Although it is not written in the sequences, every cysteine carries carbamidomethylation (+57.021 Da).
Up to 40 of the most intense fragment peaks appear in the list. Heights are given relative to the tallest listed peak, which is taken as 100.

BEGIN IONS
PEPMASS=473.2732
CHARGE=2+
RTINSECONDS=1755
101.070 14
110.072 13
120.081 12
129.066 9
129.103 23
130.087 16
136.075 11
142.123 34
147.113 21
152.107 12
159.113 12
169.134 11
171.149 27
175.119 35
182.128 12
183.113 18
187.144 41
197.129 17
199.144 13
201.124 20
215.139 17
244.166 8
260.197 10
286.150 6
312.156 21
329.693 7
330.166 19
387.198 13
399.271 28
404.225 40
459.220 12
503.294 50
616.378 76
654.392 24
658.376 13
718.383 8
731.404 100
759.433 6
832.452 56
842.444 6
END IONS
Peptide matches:
#1 LTDLVTQR (0.99)
PTMs: none
Molecular formula: C40H72N12O14
Error: +2.9 ppm
Intensity explained: 61%
Source protein: M16 family peptidase (TPE_0403, S6A7Y6)
Residues: 672-679
Assigned peaks: 731.404 is y6; 616.378 is y5; 832.452 is y7; 503.294 is y4; 187.144 is a2; 404.225 is y3; 175.119 is y1; 312.156 is b3-H2O; 201.124 is int(VT); 330.166 is b3; 183.113 is int(VT-H2O); 197.129 is b2-H2O; 215.139 is b2; 101.070 is immonium Q; 387.198 is y3-NH3; 286.150 is y2-NH3

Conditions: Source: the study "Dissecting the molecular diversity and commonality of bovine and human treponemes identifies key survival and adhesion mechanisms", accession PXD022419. Sample conditions: organism: Treponema pedis; material: cell pellet. Digestion of the proteins employed trypsin. For these measurements the instrument was Q Exactive.